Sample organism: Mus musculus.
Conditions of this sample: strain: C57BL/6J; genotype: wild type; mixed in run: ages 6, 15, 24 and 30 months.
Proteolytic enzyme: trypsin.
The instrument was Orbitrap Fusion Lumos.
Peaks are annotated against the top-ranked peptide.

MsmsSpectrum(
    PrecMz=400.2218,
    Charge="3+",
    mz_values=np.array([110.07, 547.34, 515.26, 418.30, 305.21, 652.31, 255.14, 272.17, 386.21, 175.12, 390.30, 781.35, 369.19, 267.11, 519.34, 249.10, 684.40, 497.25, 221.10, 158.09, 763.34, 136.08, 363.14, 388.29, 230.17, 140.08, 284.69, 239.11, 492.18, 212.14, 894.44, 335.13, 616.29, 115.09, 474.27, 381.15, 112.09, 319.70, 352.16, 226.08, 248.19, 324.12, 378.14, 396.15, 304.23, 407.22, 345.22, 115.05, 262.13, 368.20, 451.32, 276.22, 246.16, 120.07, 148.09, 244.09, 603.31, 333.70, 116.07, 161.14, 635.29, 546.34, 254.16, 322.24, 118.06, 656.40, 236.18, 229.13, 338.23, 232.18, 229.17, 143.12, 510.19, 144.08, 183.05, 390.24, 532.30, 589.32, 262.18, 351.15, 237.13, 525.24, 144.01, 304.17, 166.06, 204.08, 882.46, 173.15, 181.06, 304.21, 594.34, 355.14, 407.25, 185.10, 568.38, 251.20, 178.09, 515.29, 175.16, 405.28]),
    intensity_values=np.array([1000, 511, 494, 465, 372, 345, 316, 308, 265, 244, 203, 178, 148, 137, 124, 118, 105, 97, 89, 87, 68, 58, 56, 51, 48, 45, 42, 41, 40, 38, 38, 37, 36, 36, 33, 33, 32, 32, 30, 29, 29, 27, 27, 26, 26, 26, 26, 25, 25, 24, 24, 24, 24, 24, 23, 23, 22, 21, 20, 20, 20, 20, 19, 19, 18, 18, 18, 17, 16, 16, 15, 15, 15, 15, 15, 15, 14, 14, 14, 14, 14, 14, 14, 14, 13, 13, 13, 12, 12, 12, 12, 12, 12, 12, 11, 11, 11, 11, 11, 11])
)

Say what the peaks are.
[(175.12, "y1"), (272.17, "y2"), (386.21, "y3"), (515.26, "y4"), (652.31, "y5"), (781.35, "y6"), (418.30, "b1"), (547.34, "b2"), (684.40, "b3"), (407.22, "b4^2"), (158.09, "y1-NH3"), (254.16, "y2-H2O"), (255.14, "y2-NH3"), (368.20, "y3-H2O"), (369.19, "y3-NH3"), (497.25, "y4-H2O"), (635.29, "y5-NH3"), (763.34, "y6-H2O"), (333.70, "b3-H2O^2"), (390.30, "a1"), (519.34, "a2"), (656.40, "a3"), (226.08, "internal-EN-H2O"), (239.11, "internal-EH-CO"), (244.09, "internal-EN"), (249.10, "internal-EH-H2O"), (267.11, "internal-EH"), (363.14, "internal-HEN-H2O"), (378.14, "internal-EHE-H2O"), (381.15, "internal-HEN"), (396.15, "internal-EHE"), (510.19, "internal-EHEN"), (110.07, "imm(H)"), (112.09, "imm(R-NH3)"), (305.21, "intact tag")]

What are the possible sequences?
(tmtpro)-LEHENPR (prob. 99%)

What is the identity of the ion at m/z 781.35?
The peak at m/z 781.35 comes from y6, that is, the last 6 residues (EHENPR), charge 1+.

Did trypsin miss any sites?
No missed cleavages.

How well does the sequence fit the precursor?
theoretical_mz=400.2215; error=+0.7 ppm.

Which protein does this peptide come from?
Presequence protease, mitochondrial (Pitrm1, Q8K411), residues 184 to 190.